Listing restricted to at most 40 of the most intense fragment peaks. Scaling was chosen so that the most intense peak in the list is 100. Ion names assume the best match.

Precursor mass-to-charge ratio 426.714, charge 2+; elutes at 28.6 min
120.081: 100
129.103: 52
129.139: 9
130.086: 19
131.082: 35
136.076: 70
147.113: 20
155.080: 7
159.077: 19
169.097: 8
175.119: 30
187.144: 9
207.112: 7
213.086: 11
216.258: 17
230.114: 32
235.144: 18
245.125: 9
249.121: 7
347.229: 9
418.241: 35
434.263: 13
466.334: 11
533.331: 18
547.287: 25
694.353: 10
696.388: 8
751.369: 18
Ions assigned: {"y1 +R": 175.12, "y4 +GVS": 418.24, "y5 +E": 547.29, "y6 +F": 694.35, "y7 +G": 751.37, "b2 +TG": 159.08, "y2-NH3": 245.13, "a2": 131.08, "imm. F": 120.08}
Peptide: TGFEGVSR (confidence 99%)
Modifications: none
Calculated mass: 851.4137 Da
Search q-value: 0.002
Order taken from the database: G5-S7

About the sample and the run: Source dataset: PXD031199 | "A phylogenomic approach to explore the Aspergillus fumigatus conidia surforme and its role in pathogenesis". The sample: material: conidial surface peptides (trypsin shaving); medium: potato dextrose agar. The proteins underwent trypsin digestion. Spectrometer: Q Exactive HF.